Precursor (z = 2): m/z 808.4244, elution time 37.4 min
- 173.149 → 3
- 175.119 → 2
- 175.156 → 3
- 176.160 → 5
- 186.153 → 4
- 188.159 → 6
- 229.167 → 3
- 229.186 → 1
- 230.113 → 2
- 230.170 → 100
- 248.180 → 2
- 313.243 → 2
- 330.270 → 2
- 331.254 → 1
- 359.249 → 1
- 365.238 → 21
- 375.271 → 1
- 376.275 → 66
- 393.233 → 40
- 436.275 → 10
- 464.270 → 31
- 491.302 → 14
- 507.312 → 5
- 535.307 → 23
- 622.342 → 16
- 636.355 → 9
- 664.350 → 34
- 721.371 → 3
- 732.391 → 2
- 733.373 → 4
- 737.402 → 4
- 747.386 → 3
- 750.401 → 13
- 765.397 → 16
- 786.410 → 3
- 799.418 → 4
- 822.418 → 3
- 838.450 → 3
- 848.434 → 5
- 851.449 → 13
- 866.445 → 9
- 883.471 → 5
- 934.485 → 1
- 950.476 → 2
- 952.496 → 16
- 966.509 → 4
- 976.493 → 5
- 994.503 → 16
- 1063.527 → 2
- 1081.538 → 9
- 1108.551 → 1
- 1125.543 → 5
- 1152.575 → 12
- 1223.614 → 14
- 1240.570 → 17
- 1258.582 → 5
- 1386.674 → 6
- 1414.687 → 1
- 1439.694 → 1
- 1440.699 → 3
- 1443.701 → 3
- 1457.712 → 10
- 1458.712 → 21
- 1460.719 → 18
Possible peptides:
* [+229.1629]-YAAETTQMDK[+229.1629], probability 99%
Precursor mass error: +0.8 ppm; Bond coverage: 9 of 9; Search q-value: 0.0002; Protein: Chascon, isoform D (chas, X2JE77); Protein positions: 530-539; Neutral mass: 1614.834 Da
Annotation:
m/z 230.113: int TQ
m/z 230.170: whole tag
m/z 359.249: y(1)-NH3
m/z 365.238: a(1)
m/z 376.275: y(1)
m/z 393.233: b(1)
m/z 436.275: a(2)
m/z 464.270: b(2)
m/z 491.302: y(2)
m/z 507.312: a(3)
m/z 535.307: b(3)
m/z 622.342: y(3)
m/z 636.355: a(4)
m/z 664.350: b(4)
m/z 732.391: y(4)-H2O
m/z 733.373: y(4)-NH3
m/z 737.402: a(5)
m/z 747.386: b(5)-H2O
m/z 750.401: y(4)
m/z 765.397: b(5)
m/z 799.418: p-H2O^2+
m/z 838.450: a(6)
m/z 848.434: b(6)-H2O
m/z 851.449: y(5)
m/z 866.445: b(6)
m/z 934.485: y(6)-H2O
m/z 952.496: y(6)
m/z 966.509: a(7)
m/z 976.493: b(7)-H2O
m/z 994.503: b(7)
m/z 1063.527: y(7)-H2O
m/z 1081.538: y(7)
m/z 1125.543: b(8)
m/z 1152.575: y(8)
m/z 1223.614: y(9)
m/z 1240.570: b(9)

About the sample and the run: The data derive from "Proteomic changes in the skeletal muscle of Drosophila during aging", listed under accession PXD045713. The material is from Drosophila melanogaster. The sample: run type: fraction series; strain: w1118; material: thorax (skeletal muscle), male; mixed conditions: age 1 week and 8 weeks; fraction: 10. For digestion, trypsin was used. Mass spectrometer: Orbitrap Fusion. Fragmentation method: HCD.